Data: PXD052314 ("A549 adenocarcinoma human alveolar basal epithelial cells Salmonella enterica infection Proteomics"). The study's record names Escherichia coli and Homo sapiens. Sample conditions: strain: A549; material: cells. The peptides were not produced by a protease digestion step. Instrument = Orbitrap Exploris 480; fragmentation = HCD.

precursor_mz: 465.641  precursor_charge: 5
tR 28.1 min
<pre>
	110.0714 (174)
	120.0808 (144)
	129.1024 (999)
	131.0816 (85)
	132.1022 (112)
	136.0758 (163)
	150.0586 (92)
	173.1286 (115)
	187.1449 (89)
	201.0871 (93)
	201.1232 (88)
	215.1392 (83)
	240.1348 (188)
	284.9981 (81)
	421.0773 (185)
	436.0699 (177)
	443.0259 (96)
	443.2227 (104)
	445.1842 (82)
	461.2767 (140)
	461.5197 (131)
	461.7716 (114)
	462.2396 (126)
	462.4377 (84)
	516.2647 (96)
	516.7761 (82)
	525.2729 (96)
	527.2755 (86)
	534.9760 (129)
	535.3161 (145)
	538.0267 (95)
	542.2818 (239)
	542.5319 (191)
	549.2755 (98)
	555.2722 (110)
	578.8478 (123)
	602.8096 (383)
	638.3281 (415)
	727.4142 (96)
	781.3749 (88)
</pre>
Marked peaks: y11++ (638.33), y10++ (602.81), immonium F (120.08), p-NH3^5 (462.24), y1 (132.10), b9-H2O++ (516.26), b9++ (525.27), a2 (131.08), p-NH3^5 iso1 (462.44)
Leading candidate: GTKRFDSEKAGDREVQRTML
Confidence: 0.60
Precursor neutral mass: 2323.169 Da